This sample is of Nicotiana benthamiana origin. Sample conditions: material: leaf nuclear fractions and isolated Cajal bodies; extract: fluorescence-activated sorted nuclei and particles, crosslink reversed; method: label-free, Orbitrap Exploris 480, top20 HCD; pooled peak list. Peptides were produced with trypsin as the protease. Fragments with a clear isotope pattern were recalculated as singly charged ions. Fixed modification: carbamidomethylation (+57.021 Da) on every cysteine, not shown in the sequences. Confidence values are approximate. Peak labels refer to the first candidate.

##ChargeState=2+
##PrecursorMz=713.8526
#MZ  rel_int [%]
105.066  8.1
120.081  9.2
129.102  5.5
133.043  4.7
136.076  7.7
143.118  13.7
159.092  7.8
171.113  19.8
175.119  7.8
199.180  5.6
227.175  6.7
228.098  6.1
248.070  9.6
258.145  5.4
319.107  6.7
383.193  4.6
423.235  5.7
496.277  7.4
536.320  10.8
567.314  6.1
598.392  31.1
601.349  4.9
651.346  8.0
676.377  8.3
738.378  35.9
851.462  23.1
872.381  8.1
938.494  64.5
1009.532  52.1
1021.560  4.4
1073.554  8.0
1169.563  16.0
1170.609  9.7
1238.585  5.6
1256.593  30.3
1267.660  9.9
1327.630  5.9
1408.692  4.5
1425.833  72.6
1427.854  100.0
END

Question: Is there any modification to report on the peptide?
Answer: No, there is none to report.

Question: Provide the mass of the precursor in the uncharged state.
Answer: 1425.691 Da, from (m/z − 1.00728) × 2.

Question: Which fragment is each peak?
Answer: 175.119 [y1 +R], 423.235 [y3 +FT], 536.320 [y4 +L], 651.346 [y5 +D], 738.378 [y6 +S], 851.462 [y7 +L], 938.494 [y8 +S], 1009.532 [y9 +A], 1169.563 [y10 +C], 1256.593 [y11 +S], 1327.630 [y12 +A], 171.113 [b2 +VA], 258.145 [b3 +S], 1238.585 [y11-H2O], 143.118 [a2], 248.070 [int. SC], 319.107 [int. ASC], 120.081 [immonium F], 133.043 [immonium C(cam)]

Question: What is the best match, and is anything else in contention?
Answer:
* VASCASLSDLFTR (prob. 0.99)

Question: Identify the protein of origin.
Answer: Proline-, glutamic acid- and leucine-rich protein 1 isoform X1 (LOC104241775, A0A1U7XVR9, Nicotiana sylvestris), residues 138 to 150; number of other genes with the same peptide: 3.

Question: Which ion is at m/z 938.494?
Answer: m/z 938.494: y8, the last 8 residues (SLSDLFTR), charge 1+.